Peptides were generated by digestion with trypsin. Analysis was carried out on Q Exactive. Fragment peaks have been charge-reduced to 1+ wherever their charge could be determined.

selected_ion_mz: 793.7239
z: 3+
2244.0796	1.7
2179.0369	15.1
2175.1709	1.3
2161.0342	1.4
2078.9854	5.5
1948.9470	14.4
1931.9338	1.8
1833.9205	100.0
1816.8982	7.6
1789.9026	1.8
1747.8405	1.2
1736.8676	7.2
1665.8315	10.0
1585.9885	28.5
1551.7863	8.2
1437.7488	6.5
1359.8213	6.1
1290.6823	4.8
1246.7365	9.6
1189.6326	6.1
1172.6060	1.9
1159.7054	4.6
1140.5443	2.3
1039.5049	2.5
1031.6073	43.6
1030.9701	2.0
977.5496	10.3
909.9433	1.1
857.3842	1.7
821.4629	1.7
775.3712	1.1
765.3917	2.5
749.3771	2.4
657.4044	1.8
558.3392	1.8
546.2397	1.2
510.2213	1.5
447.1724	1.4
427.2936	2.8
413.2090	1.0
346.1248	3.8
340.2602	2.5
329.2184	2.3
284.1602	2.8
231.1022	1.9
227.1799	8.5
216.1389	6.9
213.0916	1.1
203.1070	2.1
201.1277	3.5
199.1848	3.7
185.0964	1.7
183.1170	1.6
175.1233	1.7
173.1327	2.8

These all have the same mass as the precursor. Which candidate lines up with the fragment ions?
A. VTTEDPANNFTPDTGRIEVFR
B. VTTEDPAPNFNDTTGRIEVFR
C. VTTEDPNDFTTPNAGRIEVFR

It's A: VTTEDPANNFTPDTGRIEVFR. Matched b and y ions stand at 13 for A, 9 for B and 7 for C.

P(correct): 0.99
Marked peaks: 284.1602 = b3-H2O; 346.1248 = int(TED); 447.1724 = int(TTED); 546.2397 = b5; 977.5496 = y8; 1039.5049 = y18(2+); 1140.5443 = y20(2+); 1172.6060 = y10-NH3; 1189.6326 = y10; 1290.6823 = y11; 1437.7488 = y12; 1551.7863 = y13; 1665.8315 = y14; 1736.8676 = y15; 1816.8982 = y16-NH3; 1833.9205 = y16; 1931.9338 = y17-NH3; 1948.9470 = y17; 2161.0342 = y19-H2O; 2179.0369 = y19